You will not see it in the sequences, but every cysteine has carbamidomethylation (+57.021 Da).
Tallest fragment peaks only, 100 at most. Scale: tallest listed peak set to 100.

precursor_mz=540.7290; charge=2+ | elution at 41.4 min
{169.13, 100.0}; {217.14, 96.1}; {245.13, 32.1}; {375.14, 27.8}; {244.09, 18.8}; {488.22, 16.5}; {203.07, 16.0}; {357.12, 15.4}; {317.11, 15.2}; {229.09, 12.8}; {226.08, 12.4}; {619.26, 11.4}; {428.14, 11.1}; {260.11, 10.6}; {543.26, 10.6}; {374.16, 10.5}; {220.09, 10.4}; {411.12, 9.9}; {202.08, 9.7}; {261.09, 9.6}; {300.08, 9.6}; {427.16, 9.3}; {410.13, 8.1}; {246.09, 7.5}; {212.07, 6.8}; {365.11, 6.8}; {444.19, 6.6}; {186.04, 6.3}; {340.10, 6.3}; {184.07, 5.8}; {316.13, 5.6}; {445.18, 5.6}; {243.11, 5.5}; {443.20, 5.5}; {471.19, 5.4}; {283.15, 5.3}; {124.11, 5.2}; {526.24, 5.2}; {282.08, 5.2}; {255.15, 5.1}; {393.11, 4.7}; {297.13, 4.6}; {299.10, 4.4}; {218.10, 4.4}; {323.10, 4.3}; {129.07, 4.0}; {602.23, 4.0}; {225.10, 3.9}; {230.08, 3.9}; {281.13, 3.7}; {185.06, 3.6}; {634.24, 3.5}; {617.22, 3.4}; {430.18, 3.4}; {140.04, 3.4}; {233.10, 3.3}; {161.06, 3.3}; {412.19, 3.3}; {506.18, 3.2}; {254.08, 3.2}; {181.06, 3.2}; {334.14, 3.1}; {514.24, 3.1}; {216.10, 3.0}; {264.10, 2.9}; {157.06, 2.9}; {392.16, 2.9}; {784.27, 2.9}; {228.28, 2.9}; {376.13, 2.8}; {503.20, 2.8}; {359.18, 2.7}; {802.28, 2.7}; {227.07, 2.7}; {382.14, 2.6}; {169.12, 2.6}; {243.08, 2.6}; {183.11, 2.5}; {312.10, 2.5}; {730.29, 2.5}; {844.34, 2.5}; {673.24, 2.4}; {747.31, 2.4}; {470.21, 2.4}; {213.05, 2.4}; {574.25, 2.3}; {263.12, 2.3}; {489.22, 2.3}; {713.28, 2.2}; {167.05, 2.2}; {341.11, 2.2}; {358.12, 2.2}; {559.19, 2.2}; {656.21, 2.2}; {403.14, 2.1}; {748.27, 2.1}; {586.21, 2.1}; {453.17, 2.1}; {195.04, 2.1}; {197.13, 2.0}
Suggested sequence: LMENMQNNS
Match confidence: firm
Calculated monoisotopic mass: 1079.4376 Da; Precursor error: +5.4 ppm; Cleavages seen: 5 of 8; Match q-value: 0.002; Protein match: Egg-specific protein (693022, Q17219); Observed mass: 1079.443 Da
Peaks accounted for:
y2 220.09
y3 334.14
b2 245.13
b4 488.22
b5 619.26
b6 747.31
y2-H2O 202.08
y2-NH3 203.07
y3-H2O 316.13
y3-NH3 317.11
y4-H2O 444.19
y4-NH3 445.18
b4-H2O 470.21
b4-NH3 471.19
b5-NH3 602.23
b6-NH3 730.29
b7-NH3 844.34
a2 217.14
int MEN-H2O 357.12
int MEN 375.14
int MENM 506.18

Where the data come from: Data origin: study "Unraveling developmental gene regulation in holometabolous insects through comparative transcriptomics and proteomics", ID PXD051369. Sample: Bombyx mori. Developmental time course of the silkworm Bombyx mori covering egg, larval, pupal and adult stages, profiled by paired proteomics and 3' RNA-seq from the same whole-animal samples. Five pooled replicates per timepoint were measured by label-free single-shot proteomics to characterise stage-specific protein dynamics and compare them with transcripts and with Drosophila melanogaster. Sample details: material: whole animal; time: egg, freshly laid (white); stage: egg. Enzyme: trypsin. Run on Orbitrap Exploris 480, fragmented with HCD.